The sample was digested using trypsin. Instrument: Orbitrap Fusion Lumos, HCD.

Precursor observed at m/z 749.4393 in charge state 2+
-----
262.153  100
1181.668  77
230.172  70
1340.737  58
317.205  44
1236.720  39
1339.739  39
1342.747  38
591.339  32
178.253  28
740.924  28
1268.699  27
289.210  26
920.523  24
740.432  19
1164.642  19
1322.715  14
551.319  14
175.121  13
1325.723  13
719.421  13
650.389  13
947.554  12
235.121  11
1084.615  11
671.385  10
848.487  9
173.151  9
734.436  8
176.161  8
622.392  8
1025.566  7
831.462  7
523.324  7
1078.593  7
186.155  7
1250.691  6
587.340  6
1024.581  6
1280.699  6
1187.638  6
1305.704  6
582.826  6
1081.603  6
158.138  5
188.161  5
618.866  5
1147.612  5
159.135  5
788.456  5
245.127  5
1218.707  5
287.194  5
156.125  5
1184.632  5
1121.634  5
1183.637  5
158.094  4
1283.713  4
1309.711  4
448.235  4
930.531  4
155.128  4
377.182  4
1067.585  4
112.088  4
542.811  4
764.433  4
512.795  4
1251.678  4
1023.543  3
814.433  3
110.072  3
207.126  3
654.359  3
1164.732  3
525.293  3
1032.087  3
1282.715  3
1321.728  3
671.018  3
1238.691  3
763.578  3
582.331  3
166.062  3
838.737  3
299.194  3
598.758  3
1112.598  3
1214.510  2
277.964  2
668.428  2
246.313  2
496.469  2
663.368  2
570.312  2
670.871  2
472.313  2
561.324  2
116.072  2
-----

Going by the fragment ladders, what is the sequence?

The uncharged mass of the precursor at m/z 749.4393 (2+) is 1496.864 Da.

y ions: C-terminus first, starting mass water plus a proton (19.018):
y1 175.121: +156.103 = R
y2 262.153: +87.032 = S
y3 377.182: +115.029 = D
y4 734.436: +357.254 = K(+229.16)
y5 848.487: +114.051 = N
y6 947.554: +99.067 = V
y7 1084.615: +137.061 = H
y8 1181.668: +97.053 = P
Gap between the last y ion and the whole peptide (MH+): 316.20 = S with the terminal +229.16

b ladder (N-terminus first), start = proton (1.007):
b1 317.205: +316.198 = S with the terminal +229.16
b3 551.319: +234.114 = possibly A + Y, or F + S, or H + P (order not shown)
b4 650.389: +99.070 = V
b5 764.433: +114.044 = N
b7 1236.720: +472.287 = possibly D + K(+229.16) (order not shown)
Spacing between the final b ion and MH+ minus water: 243.14 = possibly R + S (order not shown)

The peptide in the match is (tmt)-SPHVNK(tmt)DSR, at 1496.847 Da by calculation.

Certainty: 0.99
Ions assigned:
- Imm-H, 110.07
- Imm-R-NH3, 112.09
- y_1-NH3, 158.09
- y_1, 175.12
- internal PH-CO, 207.13
- whole tag, 230.17
- internal PH, 235.12
- y_2-NH3, 245.13
- y_2, 262.15
- a_1, 289.21
- b_1, 317.21
- y_3, 377.18
- internal PHVN, 448.24
- internal NK(tmt), 472.31
- a_3, 523.32
- y_7++, 542.81
- b_3, 551.32
- y_8-H2O++, 582.33
- y_8-NH3++, 582.83
- internal NK(tmt)D, 587.34
- y_8++, 591.34
- b_7++, 618.87
- a_4, 622.39
- b_4, 650.39
- y_4, 734.44
- precursor-H2O++, 740.43
- precursor-NH3++, 740.92
- b_5, 764.43
- y_5-NH3, 831.46
- y_5, 848.49
- internal PHVNK(tmt)D, 920.52
- y_6-NH3, 930.53
- y_6, 947.55
- y_7-NH3, 1067.59
- y_7, 1084.62
- y_8-NH3, 1164.64
- y_8, 1181.67
- b_7-H2O, 1218.71
- b_7, 1236.72